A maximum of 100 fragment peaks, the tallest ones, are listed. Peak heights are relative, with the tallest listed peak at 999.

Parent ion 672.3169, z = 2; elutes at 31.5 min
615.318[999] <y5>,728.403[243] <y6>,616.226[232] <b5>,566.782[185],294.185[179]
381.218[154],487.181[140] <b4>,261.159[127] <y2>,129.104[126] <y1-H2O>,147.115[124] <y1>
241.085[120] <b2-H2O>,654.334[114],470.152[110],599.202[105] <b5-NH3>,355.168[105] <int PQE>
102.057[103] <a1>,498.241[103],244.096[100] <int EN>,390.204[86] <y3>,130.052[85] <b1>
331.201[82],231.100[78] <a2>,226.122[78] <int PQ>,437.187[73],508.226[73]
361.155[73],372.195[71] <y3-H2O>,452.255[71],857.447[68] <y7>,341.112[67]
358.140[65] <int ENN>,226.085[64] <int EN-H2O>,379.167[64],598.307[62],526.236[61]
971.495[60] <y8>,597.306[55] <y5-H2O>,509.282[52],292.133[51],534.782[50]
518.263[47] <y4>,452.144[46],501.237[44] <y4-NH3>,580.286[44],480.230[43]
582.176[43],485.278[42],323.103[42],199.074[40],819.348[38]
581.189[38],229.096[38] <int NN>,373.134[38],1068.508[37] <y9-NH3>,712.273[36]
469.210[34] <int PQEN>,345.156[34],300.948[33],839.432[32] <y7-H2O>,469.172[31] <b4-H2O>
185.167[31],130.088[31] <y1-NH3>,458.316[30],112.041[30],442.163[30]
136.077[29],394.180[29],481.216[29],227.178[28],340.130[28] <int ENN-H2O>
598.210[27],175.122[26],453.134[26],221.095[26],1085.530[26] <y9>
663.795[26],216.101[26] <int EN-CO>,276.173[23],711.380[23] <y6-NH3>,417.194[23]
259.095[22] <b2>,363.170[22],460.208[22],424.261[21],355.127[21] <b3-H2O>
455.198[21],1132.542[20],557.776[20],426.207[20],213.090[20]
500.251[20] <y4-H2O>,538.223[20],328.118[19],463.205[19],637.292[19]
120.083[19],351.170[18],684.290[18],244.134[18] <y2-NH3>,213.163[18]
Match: (ac)-SENNELPQENK, probability 0.99
Formula: C54H86N16O24; Calculated mass: 1342.6001 Da; Intensity explained: 56%; Backbone bonds with an ion: 10 of 10; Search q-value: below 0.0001; Protein's organism: Leuconostoc gasicomitatum; Residues whose order the peaks leave open: none

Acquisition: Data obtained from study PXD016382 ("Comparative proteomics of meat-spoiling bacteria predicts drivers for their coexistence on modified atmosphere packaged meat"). Experimental condition: material: bacterial cells; medium: meat simulation medium; time: exponential growth phase. Digestion was done with trypsin. The peptide ions were fragmented by HCD; the mass spectrometer was Q Exactive HF-X.